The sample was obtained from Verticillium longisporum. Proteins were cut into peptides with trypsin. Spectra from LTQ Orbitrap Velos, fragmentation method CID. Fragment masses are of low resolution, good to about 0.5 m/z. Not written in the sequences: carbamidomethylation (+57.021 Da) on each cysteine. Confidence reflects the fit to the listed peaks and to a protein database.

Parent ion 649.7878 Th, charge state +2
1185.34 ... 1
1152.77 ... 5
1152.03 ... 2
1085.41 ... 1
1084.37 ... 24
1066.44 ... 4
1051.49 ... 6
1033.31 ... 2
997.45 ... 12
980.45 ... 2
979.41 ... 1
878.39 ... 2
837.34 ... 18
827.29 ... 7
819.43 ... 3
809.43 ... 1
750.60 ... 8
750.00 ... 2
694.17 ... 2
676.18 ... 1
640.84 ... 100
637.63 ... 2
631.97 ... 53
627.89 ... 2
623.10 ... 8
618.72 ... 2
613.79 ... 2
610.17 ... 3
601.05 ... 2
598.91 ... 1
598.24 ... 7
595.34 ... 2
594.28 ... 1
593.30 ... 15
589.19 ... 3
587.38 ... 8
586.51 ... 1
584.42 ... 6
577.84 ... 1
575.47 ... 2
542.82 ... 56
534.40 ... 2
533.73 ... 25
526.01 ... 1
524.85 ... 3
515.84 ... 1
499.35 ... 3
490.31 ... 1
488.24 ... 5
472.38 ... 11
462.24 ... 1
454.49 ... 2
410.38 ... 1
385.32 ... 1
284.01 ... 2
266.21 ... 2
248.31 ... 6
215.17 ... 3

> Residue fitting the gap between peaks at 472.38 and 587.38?
Between the peaks lies a gap of 115.00, matching aspartate (D), for which the residue mass is 115.03.

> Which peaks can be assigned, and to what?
{"215.17": "b2", "248.31": "y2", "454.49": "y4-H2O", "472.38": "y4", "499.35": "y8 2+", "533.73": "y9-H2O 2+", "542.82": "y9 2+", "584.42": "y10-H2O 2+", "587.38": "y5", "593.30": "y10 2+", "640.84": "p-H2O 2+", "750.60": "y6", "819.43": "y7-H2O", "827.29": "b7", "837.34": "y7", "997.45": "y8", "1051.49": "b9", "1066.44": "y9-H2O", "1084.37": "y9", "1085.41": "y9 M+1", "1152.77": "b10"}

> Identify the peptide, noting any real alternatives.
LTSCSYDSHTK, probability 99%

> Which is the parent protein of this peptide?
Uncharacterized protein (BN1708_002930, A0A0G4L4G9), residues 450 to 460 (other genes whose proteins hold it: 1).

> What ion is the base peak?
mz=640.84; ion=p-H2O 2+; description=the whole peptide after loss of water